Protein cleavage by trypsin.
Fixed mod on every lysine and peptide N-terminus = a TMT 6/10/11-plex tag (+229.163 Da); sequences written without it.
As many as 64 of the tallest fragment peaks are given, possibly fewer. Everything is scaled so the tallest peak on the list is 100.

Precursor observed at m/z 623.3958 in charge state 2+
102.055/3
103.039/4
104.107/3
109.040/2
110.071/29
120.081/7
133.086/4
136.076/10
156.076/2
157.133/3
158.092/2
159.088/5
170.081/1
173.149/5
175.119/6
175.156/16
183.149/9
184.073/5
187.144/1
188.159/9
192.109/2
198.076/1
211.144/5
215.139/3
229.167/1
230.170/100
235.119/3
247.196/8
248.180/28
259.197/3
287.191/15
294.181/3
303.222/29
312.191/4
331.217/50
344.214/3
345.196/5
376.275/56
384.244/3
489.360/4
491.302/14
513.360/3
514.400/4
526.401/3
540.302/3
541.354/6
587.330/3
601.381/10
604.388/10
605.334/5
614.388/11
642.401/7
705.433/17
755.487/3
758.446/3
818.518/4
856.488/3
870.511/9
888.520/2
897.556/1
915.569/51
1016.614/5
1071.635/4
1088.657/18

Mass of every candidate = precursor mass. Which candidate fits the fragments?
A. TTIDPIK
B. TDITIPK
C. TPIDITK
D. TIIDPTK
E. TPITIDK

E

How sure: 0.99
Fragment assignments: whole tag at 230.170 | y1 at 376.275 | y6 at 915.569 | b1 at 331.217 | a1 at 303.222 | y4 at 705.433 | y2 at 491.302 | prec-H2O²⁺ at 614.388 | y3 at 604.388 | int. PI-CO at 183.149 | b6 at 870.511 | b4 at 642.401 | b3 at 541.354 | int. PI at 211.144 | int. PIT at 312.191 | y5 at 818.518 | b5 at 755.487 | a3 at 513.360 | y4-H2O²⁺ at 344.214 | int. PITID at 540.302 | int. PIT-H2O at 294.181 | int. IT at 215.139 | int. IT-CO at 187.144 | y6-H2O at 897.556